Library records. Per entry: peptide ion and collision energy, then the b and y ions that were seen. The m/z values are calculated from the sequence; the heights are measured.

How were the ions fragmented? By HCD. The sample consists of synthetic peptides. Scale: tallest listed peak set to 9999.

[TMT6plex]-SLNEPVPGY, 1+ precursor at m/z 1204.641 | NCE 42
182.081; I=200 y1
239.103; I=300 y2
317.202; I=9999 b1
336.155; I=1800 y3
430.286; I=5800 b2
544.329; I=9198 b3
673.372; I=4199 b4
770.425; I=2400 b5
869.493; I=100 b6

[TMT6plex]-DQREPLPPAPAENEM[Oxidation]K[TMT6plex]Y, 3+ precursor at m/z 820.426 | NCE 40
182.081; I=500 y1
315.182; I=2900 b3^2+
345.197; I=7499 b1
379.703; I=4099 b4^2+
428.230; I=3501 b5^2+
473.256; I=1400 b2
484.772; I=5497 b6^2+
533.298; I=9999 b7^2+
539.339; I=3501 y2
581.825; I=4799 b8^2+
613.800; I=400 y8^2+
617.343; I=3701 b9^2+
629.357; I=1400 b3
665.869; I=1400 b10^2+
686.374; I=600 y3
701.388; I=1200 b11^2+
746.371; I=300 y11^2+
758.399; I=1400 b4
765.909; I=800 b12^2+
815.417; I=300 y4
822.931; I=700 b13^2+
855.452; I=800 b5
887.452; I=500 b14^2+
929.460; I=400 y5
968.536; I=3401 b6
1226.592; I=400 y8
1233.679; I=1700 b9

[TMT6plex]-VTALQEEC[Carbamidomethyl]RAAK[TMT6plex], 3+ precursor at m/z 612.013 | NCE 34
329.239; I=2900 b1
337.729; I=500 y4^2+
376.276; I=4899 y1
417.745; I=9999 y5^2+
430.286; I=1400 b2
447.313; I=2500 y2
482.266; I=3701 y6^2+
501.323; I=2300 b3
518.350; I=3200 y3
546.787; I=400 y7^2+
614.407; I=2500 b4
658.845; I=1300 b9^2+
667.358; I=600 y9^2+
694.364; I=300 b10^2+
702.877; I=800 y10^2+
729.882; I=700 b11^2+
742.466; I=1200 b5
753.401; I=3798 y11^2+
871.509; I=1200 b6
1000.551; I=1400 b7

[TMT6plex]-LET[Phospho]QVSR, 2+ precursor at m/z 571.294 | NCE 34
175.119; I=9799 y1
262.151; I=7299 y2
343.254; I=3501 b1
361.219; I=3100 y3
472.297; I=4899 b2
489.278; I=9999 y4
653.311; I=400 b3
670.292; I=300 y5
781.369; I=500 b4
880.438; I=1300 b5

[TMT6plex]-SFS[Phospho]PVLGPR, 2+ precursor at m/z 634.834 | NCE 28
175.119; I=400 y1
272.172; I=500 y2
317.202; I=600 b1
329.193; I=2199 y3
442.277; I=1100 y4
464.271; I=400 b2
631.269; I=400 b3
638.398; I=9999 y6
805.397; I=300 y7
827.390; I=800 b5
940.474; I=1300 b6
997.496; I=400 b7

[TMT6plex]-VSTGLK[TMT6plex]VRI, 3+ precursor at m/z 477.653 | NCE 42
132.102; I=300 y1
288.203; I=600 y2
329.239; I=3100 b1
372.768; I=200 y4^2+
387.271; I=600 y3
416.271; I=1600 b2
457.821; I=400 y6^2+
508.345; I=700 y7^2+
517.318; I=1100 b3
522.845; I=9999 b6^2+
551.861; I=1999 y8^2+
572.379; I=3200 b7^2+
574.340; I=5800 b4
687.424; I=1200 b5
744.529; I=300 y4
914.635; I=400 y6
1015.683; I=200 y7
1102.715; I=1000 y8

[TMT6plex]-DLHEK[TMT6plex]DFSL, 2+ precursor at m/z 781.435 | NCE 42
110.071; I=1300 immonium H
219.134; I=200 y2
345.197; I=9999 b1
458.281; I=3999 b2
541.324; I=600 b5^2+
552.798; I=100 y7^2+
595.340; I=3200 b3
598.837; I=3200 b6^2+
672.372; I=200 b7^2+
715.888; I=200 b8^2+
724.383; I=2300 b4
838.487; I=1200 y5
967.530; I=1200 y6
1104.589; I=600 y7
1217.673; I=400 y8

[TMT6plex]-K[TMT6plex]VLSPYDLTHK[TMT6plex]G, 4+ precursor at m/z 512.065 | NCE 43
285.682; I=3000 y3^2+
294.218; I=900 b1^2+
336.206; I=600 y4^2+
343.752; I=1800 b2^2+
392.748; I=200 y5^2+
400.294; I=3501 b3^2+
433.297; I=7201 y2
443.810; I=8100 b4^2+
492.336; I=200 b5^2+
570.356; I=2800 y3
573.868; I=1200 b6^2+
587.428; I=600 b1
631.381; I=9999 b7^2+
671.404; I=1200 y4
686.497; I=400 b2
687.924; I=500 b8^2+
738.447; I=100 b9^2+
784.488; I=200 y5
799.581; I=400 b3
886.613; I=500 b4
899.515; I=200 y6
1261.756; I=200 b7

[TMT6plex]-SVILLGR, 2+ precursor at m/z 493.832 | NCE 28
175.119; I=5698 y1
232.140; I=1200 y2
317.202; I=1600 b1
416.271; I=2400 b2
458.309; I=1800 y4
529.355; I=4899 b3
571.393; I=1400 y5
642.439; I=9999 b4
670.461; I=1899 y6
755.523; I=5097 b5
812.544; I=5497 b6

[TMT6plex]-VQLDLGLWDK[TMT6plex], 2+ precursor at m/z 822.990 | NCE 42
329.239; I=6401 b1
376.276; I=9999 y1
457.297; I=6498 b2
491.303; I=2700 y2
570.381; I=1500 b3
677.382; I=2600 y3
685.408; I=8500 b4
790.466; I=900 y4
798.492; I=1500 b5
847.488; I=1700 y5
855.514; I=4199 b6
960.572; I=1800 y6
968.598; I=1500 b7
1075.599; I=900 y7
1188.683; I=600 y8
1269.704; I=800 b9
1316.741; I=300 y9